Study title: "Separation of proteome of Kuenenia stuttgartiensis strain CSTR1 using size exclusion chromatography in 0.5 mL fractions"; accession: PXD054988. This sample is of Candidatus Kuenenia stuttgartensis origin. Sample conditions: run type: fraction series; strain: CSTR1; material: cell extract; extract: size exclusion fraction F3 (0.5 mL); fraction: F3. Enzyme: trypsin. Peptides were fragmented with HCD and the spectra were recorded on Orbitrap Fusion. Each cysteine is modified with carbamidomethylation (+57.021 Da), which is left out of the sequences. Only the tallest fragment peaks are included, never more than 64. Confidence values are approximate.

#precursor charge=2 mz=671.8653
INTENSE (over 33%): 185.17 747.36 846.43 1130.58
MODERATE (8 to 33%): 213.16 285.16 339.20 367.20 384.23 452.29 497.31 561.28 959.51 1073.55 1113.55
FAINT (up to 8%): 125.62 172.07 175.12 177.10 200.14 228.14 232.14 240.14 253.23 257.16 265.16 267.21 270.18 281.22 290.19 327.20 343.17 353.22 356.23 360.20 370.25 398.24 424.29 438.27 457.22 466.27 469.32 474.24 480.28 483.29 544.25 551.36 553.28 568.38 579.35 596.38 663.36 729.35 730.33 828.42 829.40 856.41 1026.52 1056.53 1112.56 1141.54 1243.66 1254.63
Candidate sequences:
#1 VIGNLVWSNQGR (near certain)
Monoisotopic mass: 1341.7153 Da
Precursor mass error: +0.5 ppm
Intensity explained: 89%
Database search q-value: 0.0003
Measured neutral mass: 1341.716 Da
Ions assigned: 172.07 (GN internal); 175.12 (y1); 185.17 (a2); 200.14 (NL-CO internal); 213.16 (b2); 228.14 (NL internal); 232.14 (y2); 270.18 (b3); 285.16 (IGN internal); 327.20 (NLV internal); 343.17 (y3-NH3); 356.23 (a4); 360.20 (y3); 367.20 (b4-NH3); 384.23 (b4); 398.24 (IGNL internal); 457.22 (y4-NH3); 469.32 (a5); 474.24 (y4); 480.28 (b5-NH3); 497.31 (b5); 544.25 (y5-NH3); 561.28 (y5); 568.38 (a6); 579.35 (b6-NH3); 596.38 (b6); 663.36 (prec-NH3²⁺); 729.35 (y6-H2O); 730.33 (y6-NH3); 747.36 (y6); 828.42 (y7-H2O); 829.40 (y7-NH3); 846.43 (y7); 959.51 (y8); 1056.53 (y9-NH3); 1073.55 (y9); 1112.56 (y10-H2O); 1113.55 (y10-NH3); 1130.58 (y10); 1243.66 (y11)